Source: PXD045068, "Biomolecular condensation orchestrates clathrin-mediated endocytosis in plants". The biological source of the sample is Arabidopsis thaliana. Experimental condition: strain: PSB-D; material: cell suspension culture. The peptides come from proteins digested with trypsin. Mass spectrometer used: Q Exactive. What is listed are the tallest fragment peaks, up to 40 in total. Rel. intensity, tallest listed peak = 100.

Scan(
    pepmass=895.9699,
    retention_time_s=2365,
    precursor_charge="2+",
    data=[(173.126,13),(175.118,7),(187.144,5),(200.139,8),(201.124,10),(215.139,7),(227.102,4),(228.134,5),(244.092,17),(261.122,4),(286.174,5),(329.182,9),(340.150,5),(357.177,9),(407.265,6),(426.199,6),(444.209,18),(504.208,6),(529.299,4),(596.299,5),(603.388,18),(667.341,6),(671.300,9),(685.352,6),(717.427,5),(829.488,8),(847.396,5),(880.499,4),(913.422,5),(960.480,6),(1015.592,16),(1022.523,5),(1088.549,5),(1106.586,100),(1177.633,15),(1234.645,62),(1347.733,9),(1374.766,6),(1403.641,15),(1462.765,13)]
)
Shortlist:
1) SLQDLGAPEYNPVFLK - 99%
Precursor mass error: +0.1 ppm; Explained intensity: 72%; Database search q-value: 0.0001; Precursor neutral mass: 1789.925 Da
Peak labels:
407.27: y3
603.39: y5
717.43: y6
880.50: y7
1106.59: y9
1177.63: y10
1234.65: y11
1347.73: y12
1462.77: y13
201.12: b2
329.18: b3
444.21: b4
685.35: b7
426.20: b4-H2O
596.30: b6-H2O
667.34: b7-H2O
173.13: a2
227.10: PE internal
244.09: QD internal
357.18: LQD internal
504.21: PEYN internal